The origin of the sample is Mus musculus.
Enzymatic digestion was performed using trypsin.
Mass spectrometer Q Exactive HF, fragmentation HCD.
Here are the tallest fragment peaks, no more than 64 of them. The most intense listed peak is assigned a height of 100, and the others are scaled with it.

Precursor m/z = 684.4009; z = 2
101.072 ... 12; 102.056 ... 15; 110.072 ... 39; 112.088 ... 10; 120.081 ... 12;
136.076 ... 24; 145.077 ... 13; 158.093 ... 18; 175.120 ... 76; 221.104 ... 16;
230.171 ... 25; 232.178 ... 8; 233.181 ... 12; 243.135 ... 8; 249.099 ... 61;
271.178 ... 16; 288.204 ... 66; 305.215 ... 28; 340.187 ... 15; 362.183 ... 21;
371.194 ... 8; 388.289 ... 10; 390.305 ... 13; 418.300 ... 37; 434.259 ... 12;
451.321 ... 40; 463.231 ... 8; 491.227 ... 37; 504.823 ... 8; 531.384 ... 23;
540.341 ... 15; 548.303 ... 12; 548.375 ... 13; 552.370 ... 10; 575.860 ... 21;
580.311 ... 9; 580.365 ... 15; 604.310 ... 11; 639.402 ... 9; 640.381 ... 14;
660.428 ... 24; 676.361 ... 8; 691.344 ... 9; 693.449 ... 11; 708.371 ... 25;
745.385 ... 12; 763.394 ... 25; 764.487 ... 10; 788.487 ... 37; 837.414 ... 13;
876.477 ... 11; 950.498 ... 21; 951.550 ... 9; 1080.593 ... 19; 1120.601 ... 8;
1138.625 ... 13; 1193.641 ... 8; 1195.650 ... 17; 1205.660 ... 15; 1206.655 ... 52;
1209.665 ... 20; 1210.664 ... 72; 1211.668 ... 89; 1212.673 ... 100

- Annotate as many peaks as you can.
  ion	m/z
y1	175.120
y2	288.204
y4	580.311
y5	708.371
y6	837.414
y7	950.498
b1	418.300
b2	531.384
b3	660.428
b4	788.487
b5	951.550
b6	1080.593
y1-NH3	158.093
y2-NH3	271.178
y5-NH3	691.344
a1	390.305
internal IEQ	371.194
Q immonium	101.072
E immonium	102.056
R-NH3 immonium	112.088
Y immonium	136.076
intact tag	305.215

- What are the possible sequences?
  (tmtpro)-LIEQYELR (0.99)

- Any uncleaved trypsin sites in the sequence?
  No missed cleavages.

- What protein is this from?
  Alpha-taxilin (Txlna, Q6PAM1), residues 312 to 319.

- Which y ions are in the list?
  y1, y2, y4, y5, y6 and y7.